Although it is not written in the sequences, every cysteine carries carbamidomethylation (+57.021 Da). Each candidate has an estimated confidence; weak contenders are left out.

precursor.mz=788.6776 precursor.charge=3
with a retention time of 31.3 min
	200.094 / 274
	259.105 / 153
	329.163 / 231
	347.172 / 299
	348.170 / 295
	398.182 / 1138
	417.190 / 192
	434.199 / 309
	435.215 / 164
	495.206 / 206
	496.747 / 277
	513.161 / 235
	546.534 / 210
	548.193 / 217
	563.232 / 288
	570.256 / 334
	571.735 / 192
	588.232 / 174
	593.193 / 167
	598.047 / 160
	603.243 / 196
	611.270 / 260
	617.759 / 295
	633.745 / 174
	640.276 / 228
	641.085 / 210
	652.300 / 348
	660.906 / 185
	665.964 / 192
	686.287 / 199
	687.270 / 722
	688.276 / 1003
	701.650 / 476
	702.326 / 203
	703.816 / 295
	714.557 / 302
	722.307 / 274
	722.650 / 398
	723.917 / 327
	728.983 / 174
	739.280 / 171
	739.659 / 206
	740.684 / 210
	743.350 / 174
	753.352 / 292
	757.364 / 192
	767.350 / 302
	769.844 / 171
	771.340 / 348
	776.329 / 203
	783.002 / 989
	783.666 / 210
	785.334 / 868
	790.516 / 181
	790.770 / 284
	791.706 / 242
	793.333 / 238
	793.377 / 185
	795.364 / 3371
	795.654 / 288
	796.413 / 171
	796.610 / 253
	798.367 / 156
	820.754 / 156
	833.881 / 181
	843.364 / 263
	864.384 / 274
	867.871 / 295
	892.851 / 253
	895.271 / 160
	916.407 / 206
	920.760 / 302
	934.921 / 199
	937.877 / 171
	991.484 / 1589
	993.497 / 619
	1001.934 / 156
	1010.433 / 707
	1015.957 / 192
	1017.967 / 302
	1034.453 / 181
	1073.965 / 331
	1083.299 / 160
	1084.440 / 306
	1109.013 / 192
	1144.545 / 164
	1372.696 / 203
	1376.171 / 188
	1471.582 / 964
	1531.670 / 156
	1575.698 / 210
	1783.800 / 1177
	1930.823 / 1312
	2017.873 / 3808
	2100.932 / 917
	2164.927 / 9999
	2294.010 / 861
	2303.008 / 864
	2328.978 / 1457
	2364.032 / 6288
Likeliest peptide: AQFSM(ox)VYDHYDPVPQHVADE
ID confidence: 99%
Mass error: -2.3 ppm | Bond coverage: 10 of 19 | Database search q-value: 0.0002 | From protein: Elongation factor G (fusA, B8H414) | Order not shown by the fragments: A1-Q2, V6-Y7, H9-D11, P12-V13, P14-Q15, H16-V17, A18-E20
Annotation: b3-H2O (329.163); b3 (347.172); y7^2 (398.182); b4 (434.199); b5-H2O (563.232); y5 (570.256); b11^2 (687.270); y12^2 (703.816); p-CH4SO^3 (767.350); b13-H2O^2 (776.329); p-NH3^3 (783.002); b13^2 (785.334); y7 (795.364); b7 (843.364); y9 (991.484); b17^2 (1015.957); y18-H2O^2 (1073.965); y15 (1783.800); y16 (1930.823); y17 (2017.873); y18-CH4SO (2100.932); y18 (2164.927); p (2364.032)

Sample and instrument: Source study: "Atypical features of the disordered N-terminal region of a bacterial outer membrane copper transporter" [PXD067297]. The sample was taken from Caulobacter vibrioides NA1000. The protease here was trypsin. The instrument used was timsTOF Pro.